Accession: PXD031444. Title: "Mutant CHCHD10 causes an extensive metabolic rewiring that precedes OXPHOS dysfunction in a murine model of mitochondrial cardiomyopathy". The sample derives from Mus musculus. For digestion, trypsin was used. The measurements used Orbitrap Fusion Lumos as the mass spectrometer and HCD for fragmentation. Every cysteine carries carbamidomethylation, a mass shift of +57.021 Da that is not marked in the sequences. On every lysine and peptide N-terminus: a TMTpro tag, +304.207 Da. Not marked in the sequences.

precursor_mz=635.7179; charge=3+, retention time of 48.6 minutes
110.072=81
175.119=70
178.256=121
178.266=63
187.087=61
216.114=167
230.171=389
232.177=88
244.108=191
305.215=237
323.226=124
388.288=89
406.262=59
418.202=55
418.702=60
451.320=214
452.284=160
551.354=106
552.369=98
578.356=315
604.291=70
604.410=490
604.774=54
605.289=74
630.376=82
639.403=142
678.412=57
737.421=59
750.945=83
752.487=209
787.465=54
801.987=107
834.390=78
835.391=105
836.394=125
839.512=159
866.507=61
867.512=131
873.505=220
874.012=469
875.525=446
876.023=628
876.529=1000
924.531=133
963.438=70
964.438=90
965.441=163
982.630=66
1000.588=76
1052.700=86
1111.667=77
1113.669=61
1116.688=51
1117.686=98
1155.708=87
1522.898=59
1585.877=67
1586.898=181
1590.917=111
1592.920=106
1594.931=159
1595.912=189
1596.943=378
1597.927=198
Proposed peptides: {"TGPNLHGLFGRK": "highly likely, 90%"}
Modifications: only the fixed ones
Formula: C74[13C]14H143N21[15N]4O21
Monoisotopic mass: 1904.1241 Da
Error: +4.1 ppm
Backbone bonds with an ion: 4 of 11
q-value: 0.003
Order taken from the database: G2-L5, G7-R11
Assignments: 451.320 (y1 +K); 406.262 (b1 +T); 787.465 (b5); 924.531 (b6 +H); 110.072 (H immonium); 305.215 (whole tag)
Looks chimeric with: FVKGDISTK, charge 3, m/z 636.40; its peaks: 551.354 (b2); 552.369 (y2); 639.403 (y3); 752.487 (y4); 867.512 (y5); 1155.708 (b5)